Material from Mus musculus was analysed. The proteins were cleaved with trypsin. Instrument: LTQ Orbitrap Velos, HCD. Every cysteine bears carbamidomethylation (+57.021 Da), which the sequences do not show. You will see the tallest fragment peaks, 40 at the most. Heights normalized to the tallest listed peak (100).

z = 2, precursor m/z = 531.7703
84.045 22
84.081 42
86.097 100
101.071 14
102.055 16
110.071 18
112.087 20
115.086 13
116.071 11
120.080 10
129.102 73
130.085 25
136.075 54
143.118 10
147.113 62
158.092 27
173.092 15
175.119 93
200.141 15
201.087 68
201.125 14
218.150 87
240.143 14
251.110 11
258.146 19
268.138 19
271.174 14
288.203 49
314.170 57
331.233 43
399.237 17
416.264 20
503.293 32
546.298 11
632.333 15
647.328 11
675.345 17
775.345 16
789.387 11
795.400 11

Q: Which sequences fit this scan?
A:
#1 [-17.0265]-QRYESAGLR - very high

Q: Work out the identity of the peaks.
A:
84.045,a1
86.097,Imm-L/I
101.071,Imm-Q
102.055,Imm-E
112.087,Imm-R-NH3
136.075,Imm-Y
158.092,y1-NH3
175.119,y1
240.143,a2
251.110,b2-NH3
268.138,b2
271.174,y2-NH3
288.203,y2
399.237,y4-NH3
416.264,y4
503.293,y5
632.333,y6
775.345,b7
795.400,y7

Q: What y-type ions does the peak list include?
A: y1, y2, y4, y5, y6 and y7.